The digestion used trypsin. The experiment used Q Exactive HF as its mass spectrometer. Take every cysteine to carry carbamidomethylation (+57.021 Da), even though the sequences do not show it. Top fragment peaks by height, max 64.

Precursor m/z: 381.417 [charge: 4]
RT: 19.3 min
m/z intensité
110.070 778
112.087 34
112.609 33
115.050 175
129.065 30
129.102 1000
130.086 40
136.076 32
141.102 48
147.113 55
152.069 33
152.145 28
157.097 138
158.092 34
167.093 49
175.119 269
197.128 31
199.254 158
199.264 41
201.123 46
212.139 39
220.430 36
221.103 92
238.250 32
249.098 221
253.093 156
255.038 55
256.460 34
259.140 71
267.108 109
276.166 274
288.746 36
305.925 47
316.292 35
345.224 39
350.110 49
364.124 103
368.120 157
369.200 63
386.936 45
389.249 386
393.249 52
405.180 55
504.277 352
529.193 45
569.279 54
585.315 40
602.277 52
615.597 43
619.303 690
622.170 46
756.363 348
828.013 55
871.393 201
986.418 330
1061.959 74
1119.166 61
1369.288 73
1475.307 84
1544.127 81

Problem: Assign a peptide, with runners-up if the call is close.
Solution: GGGVEHDDHDDITR, 99%

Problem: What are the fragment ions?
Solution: 110.07 imm H, 112.09 imm R-NH3, 115.05 b2, 129.10 internal GV-CO, 157.10 internal GV, 158.09 y1-NH3, 175.12 y1, 249.10 internal EH-H2O, 253.09 internal HD, 259.14 y2-NH3, 267.11 internal EH, 276.17 y2, 368.12 internal HDD, 389.25 y3, 504.28 y4, 602.28 y5-NH3, 619.30 y5, 756.36 y6, 871.39 y7, 986.42 y8

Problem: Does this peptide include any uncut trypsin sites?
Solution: There are none.

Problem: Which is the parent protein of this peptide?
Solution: NADH dehydrogenase [ubiquinone] 1 beta subcomplex subunit 10 (G4VK46), residues 2 to 15.